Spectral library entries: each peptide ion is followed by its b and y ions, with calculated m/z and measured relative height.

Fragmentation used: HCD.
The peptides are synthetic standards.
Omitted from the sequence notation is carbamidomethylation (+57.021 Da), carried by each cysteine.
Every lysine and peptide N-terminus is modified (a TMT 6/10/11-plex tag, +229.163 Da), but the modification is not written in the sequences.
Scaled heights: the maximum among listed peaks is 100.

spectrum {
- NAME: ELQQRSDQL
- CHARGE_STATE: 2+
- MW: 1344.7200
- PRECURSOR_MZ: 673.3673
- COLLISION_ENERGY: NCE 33
n	m/z	RA %	label
1	260.160	2	y2
2	359.213	12	b1
3	437.723	2	y7^2
4	442.761	7	b5^2
5	472.297	6	b2
6	486.277	3	b6^2
7	543.791	100	b7^2
8	600.355	9	b3
9	607.820	16	b8^2
10	728.414	6	b4
11	746.379	3	y6
12	874.438	4	y7
13	987.522	7	y8
}

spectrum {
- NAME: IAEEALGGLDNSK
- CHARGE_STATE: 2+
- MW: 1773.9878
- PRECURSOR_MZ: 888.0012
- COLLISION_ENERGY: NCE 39
n	m/z	RA %	label
1	343.254	89	b1
2	376.276	43	y1
3	414.291	50	b2
4	463.308	40	y2
5	543.334	72	b3
6	577.351	100	y3
7	672.377	92	b4
8	692.378	28	y4
9	743.414	80	b5
10	805.462	12	y5
11	856.498	41	b6
12	862.483	24	y6
13	913.519	21	b7
14	919.505	66	y7
15	970.541	19	b8
16	1032.589	30	y8
17	1083.625	10	b9
18	1103.626	23	y9
19	1198.652	25	b10
20	1232.668	14	y10
21	1312.695	6	b11
22	1361.711	11	y11
23	1432.748	26	y12
}

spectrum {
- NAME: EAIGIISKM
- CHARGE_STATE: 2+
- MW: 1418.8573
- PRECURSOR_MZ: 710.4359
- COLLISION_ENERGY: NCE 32
n	m/z	RA %	label
1	359.213	58	b1
2	430.250	71	b2
3	507.316	18	y2
4	543.334	70	b3
5	594.348	58	y3
6	600.355	43	b4
7	635.910	53	b8^2
8	707.432	74	y4
9	713.440	72	b5
10	820.516	16	y5
11	826.524	43	b6
12	877.538	100	y6
13	913.556	13	b7
14	990.622	36	y7
15	1061.659	41	y8
}

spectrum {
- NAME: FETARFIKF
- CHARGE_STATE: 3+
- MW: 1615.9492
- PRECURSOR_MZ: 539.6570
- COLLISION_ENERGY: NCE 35
n	m/z	RA %	label
1	166.086	12	y1
2	377.239	22	b1
3	417.737	75	b5^2
4	506.281	44	b2
5	523.344	100	y2
6	556.345	56	y7^2
7	607.329	44	b3
8	620.866	41	y8^2
9	636.428	38	y3
10	678.366	25	b4
11	783.497	56	y4
}

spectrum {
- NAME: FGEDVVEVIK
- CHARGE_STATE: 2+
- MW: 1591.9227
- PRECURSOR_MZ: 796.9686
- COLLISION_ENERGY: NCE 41
n	m/z	RA %	label
1	376.276	54	y1
2	377.239	20	b1
3	434.260	11	b2
4	489.360	29	y2
5	563.303	16	b3
6	580.342	3	y8^2
7	588.428	19	y3
8	678.330	100	b4
9	717.471	14	y4
10	777.398	32	b5
11	816.539	9	y5
12	876.466	22	b6
13	915.608	7	y6
14	1005.509	37	b7
15	1030.635	2	y7
16	1104.578	12	b8
17	1216.699	3	y9
18	1217.661	4	b9
}

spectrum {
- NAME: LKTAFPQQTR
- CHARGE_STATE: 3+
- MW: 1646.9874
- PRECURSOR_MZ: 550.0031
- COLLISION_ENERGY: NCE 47
n	m/z	RA %	label
1	175.119	60	y1
2	276.167	12	y2
3	315.172	2	y5^2
4	343.254	25	b1
5	350.760	18	b2^2
6	401.284	51	b3^2
7	404.225	10	y3
8	436.802	100	b4^2
9	510.336	68	b5^2
10	532.284	7	y4
11	558.863	1	b6^2
12	622.892	5	b7^2
13	629.337	42	y5
14	653.377	5	y9^2
15	700.512	4	b2
16	737.445	1	b9^2
17	776.405	10	y6
18	801.560	3	b3
19	847.442	11	y7
20	872.597	6	b4
21	948.490	11	y8
22	1019.665	3	b5
}

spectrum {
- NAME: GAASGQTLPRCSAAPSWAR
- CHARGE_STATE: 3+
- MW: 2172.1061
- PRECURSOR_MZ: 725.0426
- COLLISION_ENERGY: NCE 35
n	m/z	RA %	label
1	175.119	100	y1
2	429.266	14	b3
3	516.298	29	b4
4	573.319	14	b5
5	616.320	29	y5
6	629.809	29	y11^2
7	687.357	14	y6
8	701.378	43	b6
9	743.885	29	b13^2
10	758.394	29	y7
11	779.404	86	b14^2
12	802.426	57	b7
13	829.415	14	y15^2
14	845.426	29	y8
15	871.446	71	b16^2
16	908.450	29	y17^2
17	915.510	43	b8
18	943.968	14	y18^2
19	964.486	29	b17^2
20	1000.005	43	b18^2
21	1005.457	29	y9
}

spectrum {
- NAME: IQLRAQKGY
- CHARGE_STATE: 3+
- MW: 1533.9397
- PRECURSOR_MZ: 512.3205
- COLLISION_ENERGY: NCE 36
n	m/z	RA %	label
1	182.081	14	y1
2	239.103	11	y2
3	343.254	39	b1
4	370.753	18	b4^2
5	406.271	4	b5^2
6	470.301	11	b6^2
7	471.313	100	b2
8	476.282	6	y6^2
9	532.824	11	y7^2
10	584.397	34	b3
11	596.361	62	y3
12	596.854	53	y8^2
13	724.419	28	y4
14	795.456	61	y5
15	811.535	5	b5
16	939.594	14	b6
}

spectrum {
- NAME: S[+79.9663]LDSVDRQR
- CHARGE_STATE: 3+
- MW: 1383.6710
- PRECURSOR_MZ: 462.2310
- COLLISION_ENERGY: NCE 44
n	m/z	RA %	label
1	175.119	56	y1
2	230.143	92	y3^2
3	287.656	6	y4^2
4	303.178	35	y2
5	337.191	5	y5^2
6	380.707	100	y6^2
7	397.169	10	b1
8	438.220	9	y7^2
9	459.279	7	y3
10	494.762	5	y8^2
11	574.306	9	y4
12	625.280	6	b3
}

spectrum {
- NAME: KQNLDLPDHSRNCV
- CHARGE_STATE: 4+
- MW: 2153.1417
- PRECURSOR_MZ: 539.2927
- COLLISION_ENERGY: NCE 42
n	m/z	RA %	label
1	118.086	2	y1
2	278.117	2	y2
3	294.218	5	b1^2
4	358.247	7	b2^2
5	386.680	5	y6^2
6	415.268	24	b3^2
7	444.193	1	y7^2
8	471.810	8	b4^2
9	492.719	3	y8^2
10	529.324	100	b5^2
11	548.261	2	y4
12	549.261	1	y9^2
13	585.866	7	b6^2
14	587.428	2	b1
15	635.293	13	y5
16	691.906	7	b8^2
17	772.352	12	y6
18	829.530	1	b3
19	887.379	5	y7
20	984.432	5	y8
21	1057.641	1	b5
}